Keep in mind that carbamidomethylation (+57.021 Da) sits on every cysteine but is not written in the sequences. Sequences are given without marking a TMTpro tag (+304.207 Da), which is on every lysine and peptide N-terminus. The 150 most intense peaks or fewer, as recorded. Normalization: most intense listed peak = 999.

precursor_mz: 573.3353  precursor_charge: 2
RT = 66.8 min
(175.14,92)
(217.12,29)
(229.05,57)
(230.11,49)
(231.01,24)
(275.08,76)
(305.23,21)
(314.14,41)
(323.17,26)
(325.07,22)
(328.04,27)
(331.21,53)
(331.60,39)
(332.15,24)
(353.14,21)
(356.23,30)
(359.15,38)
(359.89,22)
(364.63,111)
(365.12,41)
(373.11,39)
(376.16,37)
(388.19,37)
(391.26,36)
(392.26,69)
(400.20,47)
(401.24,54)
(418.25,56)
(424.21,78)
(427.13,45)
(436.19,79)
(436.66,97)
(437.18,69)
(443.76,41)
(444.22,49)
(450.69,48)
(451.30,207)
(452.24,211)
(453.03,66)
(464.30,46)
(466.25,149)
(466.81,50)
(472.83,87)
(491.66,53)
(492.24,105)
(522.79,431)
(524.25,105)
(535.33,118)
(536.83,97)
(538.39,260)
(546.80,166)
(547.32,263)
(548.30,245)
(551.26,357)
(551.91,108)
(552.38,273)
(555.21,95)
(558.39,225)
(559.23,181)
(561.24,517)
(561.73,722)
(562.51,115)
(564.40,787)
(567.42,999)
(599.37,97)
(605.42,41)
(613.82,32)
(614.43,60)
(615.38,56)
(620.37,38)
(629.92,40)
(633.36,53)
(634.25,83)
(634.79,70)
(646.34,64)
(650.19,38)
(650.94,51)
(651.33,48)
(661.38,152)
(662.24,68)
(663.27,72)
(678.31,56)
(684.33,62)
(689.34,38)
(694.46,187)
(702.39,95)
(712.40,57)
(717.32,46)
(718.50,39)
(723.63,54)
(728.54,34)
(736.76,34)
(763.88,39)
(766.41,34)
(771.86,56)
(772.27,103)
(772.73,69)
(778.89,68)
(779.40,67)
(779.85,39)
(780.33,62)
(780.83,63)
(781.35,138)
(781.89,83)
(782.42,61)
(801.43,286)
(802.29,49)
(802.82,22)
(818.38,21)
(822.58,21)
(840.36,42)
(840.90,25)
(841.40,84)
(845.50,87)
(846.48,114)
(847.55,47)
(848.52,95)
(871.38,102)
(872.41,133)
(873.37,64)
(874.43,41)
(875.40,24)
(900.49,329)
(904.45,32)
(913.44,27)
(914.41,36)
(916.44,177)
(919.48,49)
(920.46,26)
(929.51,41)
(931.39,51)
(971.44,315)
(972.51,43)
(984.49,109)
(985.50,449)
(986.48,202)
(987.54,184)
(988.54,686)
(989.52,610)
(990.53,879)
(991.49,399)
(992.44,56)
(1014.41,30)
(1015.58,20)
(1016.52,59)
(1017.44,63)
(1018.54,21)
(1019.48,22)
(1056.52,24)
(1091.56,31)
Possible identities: {"FYSVVAR": "90%"}
Chemical formula: C48[13C]7H85N11[15N]2O13 | Calculated monoisotopic mass: 1144.6565 Da | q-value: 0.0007 | Stretches of unproven order: Y2-S3
Matched peaks: 175.14 is y1; 444.22 is y4; 694.46 is y6; 452.24 is b1; 702.39 is b3; 801.43 is b4; 900.49 is b5; 971.44 is b6; 684.33 is b3-18; 564.40 is p-18(2+); 802.29 is b4 M+1; 972.51 is b6 M+1

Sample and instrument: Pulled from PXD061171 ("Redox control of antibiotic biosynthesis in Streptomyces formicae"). The biological material was derived from Streptomyces formicae. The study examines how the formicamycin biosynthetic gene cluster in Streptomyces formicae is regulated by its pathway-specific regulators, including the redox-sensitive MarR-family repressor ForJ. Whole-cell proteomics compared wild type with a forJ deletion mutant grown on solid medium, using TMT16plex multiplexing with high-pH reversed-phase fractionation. Protease for the digest: trypsin. Setup: Orbitrap Eclipse, CID. Low-resolution MS/MS; allow 0.5 m/z on fragment masses.